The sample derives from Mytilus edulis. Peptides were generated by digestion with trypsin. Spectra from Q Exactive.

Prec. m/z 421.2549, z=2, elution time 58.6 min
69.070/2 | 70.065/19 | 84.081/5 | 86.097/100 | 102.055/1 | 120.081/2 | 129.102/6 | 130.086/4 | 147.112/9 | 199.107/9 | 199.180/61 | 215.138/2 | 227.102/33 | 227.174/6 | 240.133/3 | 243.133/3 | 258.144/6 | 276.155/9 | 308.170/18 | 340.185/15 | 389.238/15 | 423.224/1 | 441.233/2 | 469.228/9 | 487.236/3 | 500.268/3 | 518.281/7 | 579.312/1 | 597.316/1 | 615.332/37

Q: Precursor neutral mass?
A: Mass (neutral) 840.495 Da, computed as (m/z − 1.00728) × 2.

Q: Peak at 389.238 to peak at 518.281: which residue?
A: The step is 129.043; glutamate (E) has residue mass 129.043 and matches it.

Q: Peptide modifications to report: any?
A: No reportable modification.

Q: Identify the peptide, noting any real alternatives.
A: LIPEIEK - 0.98

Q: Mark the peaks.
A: 70.065 = imm(P), 84.081 = imm(K-NH3), 86.097 = imm(L/I), 102.055 = imm(E), 129.102 = y1-H2O, 130.086 = y1-NH3, 147.112 = y1, 199.107 = internal PE-CO, 199.180 = a2, 215.138 = internal EI-CO, 227.102 = internal PE, 227.174 = b2, 243.133 = internal EI, 258.144 = y2-H2O, 276.155 = y2, 308.170 = y5(2+), 340.185 = internal IPE, 389.238 = y3, 469.228 = internal PEIE, 500.268 = y4-H2O, 518.281 = y4, 597.316 = y5-H2O, 615.332 = y5

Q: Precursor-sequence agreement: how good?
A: Calc. m/z 421.2551, error -0.5 ppm.

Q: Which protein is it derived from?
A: Uncharacterized protein (MEDL_69122, A0A8S3VJG5), residues 40 to 46; the same sequence is also encoded elsewhere (other genes: 4).